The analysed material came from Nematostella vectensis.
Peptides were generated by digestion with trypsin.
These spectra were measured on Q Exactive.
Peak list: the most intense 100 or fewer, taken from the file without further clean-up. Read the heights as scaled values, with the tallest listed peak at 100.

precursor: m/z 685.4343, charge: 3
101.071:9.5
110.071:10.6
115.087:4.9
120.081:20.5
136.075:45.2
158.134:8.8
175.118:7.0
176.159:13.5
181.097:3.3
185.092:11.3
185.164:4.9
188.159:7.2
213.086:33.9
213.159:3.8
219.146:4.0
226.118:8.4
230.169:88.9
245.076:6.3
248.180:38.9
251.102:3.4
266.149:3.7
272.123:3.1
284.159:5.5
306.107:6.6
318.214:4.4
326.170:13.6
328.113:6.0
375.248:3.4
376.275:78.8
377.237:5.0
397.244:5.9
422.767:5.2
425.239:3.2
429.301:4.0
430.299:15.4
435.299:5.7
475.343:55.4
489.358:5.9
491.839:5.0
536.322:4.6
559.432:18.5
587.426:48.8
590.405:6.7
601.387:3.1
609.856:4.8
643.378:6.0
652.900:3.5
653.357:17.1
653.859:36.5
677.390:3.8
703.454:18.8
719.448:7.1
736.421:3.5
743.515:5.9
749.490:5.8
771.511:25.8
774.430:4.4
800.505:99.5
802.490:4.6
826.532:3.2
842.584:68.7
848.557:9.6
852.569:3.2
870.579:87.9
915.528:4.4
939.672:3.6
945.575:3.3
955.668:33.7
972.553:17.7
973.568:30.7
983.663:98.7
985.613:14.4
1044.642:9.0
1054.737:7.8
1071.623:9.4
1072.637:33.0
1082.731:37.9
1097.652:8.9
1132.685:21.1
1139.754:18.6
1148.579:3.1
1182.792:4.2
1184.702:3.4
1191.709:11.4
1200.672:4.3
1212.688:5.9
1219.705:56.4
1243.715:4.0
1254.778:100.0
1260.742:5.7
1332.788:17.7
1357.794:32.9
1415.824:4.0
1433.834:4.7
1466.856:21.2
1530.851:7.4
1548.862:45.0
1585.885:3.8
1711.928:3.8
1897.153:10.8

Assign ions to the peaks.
[(376.28, "y1 +K(+229.16)"), (475.34, "y2 +V"), (703.45, "y4 +DI"), (800.51, "y5 +P"), (915.53, "y6 +D"), (972.55, "y7 +G"), (1071.62, "y8 +V"), (1184.70, "y9 +I"), (587.43, "b1 +(+229.16)-K(+229.16)"), (771.51, "b3 +PS"), (870.58, "b4 +V"), (983.66, "b5 +I"), (1082.73, "b6 +V"), (1139.75, "b7 +G"), (1254.78, "b8 +D"), (1466.86, "b10 +PD"), (677.39, "y11-17^2+"), (852.57, "b4-18"), (559.43, "a1"), (743.52, "a3"), (842.58, "a4"), (955.67, "a5"), (1054.74, "a6"), (185.09, "int. PS"), (185.16, "int. VI-28"), (213.09, "int. DP"), (213.16, "int. VI"), (266.15, "int. PSV-18"), (272.12, "int. VGD"), (284.16, "int. PSV"), (326.17, "int. PDI"), (328.11, "int. DPD"), (397.24, "int. PSVI"), (425.24, "int. PDIV"), (230.17, "tag ion")]

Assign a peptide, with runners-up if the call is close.
(+229.16)-K(+229.16)PSVIVGDPDIVK(+229.16)
Reliability: 0.99

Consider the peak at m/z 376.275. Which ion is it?
m/z 376.275 is assigned as y1, that is, the last residue (K), charge 1+.

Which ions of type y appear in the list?
y1, y2, y4, y5, y6, y7, y8 and y9.